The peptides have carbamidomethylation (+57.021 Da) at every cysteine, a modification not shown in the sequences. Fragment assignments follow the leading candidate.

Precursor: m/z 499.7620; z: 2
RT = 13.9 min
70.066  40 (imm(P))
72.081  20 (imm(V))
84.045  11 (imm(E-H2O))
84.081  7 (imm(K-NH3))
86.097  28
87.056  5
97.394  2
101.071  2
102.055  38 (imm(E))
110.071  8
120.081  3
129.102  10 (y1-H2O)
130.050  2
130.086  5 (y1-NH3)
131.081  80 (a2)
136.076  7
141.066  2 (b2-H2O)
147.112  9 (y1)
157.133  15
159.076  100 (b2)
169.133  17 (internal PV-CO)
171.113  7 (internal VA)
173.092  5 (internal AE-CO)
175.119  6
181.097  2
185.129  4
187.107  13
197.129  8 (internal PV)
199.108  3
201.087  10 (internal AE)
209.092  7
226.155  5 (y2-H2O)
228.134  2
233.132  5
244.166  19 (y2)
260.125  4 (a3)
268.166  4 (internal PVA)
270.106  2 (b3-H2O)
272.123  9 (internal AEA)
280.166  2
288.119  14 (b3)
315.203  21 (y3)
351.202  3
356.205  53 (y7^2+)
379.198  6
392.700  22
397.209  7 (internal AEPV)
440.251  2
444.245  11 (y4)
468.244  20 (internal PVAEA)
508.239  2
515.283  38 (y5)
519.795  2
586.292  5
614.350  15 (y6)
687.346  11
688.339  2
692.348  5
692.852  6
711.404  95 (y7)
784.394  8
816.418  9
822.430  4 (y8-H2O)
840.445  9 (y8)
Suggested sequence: SAEPVAEAPK
Match confidence: 99%
Alternative assignments: none
Modifications: none
Molecular formula: C43H71N11O16
Calculated monoisotopic mass: 997.5080 Da
Mass error: +1.4 ppm
Protein: glycogenin glucosyltransferase (NEZAVI_LOCUS9127, A0A9P0HD30)
Organism: Nezara viridula

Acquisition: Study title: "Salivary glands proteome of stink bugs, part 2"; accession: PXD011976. Organism: Nezara viridula. The sample: material: salivary glands; sex and stage: mature female; extract: soluble protein extract, trypsin digest. Digestion was done with trypsin. Measurements were performed with Q Exactive Plus as the instrument.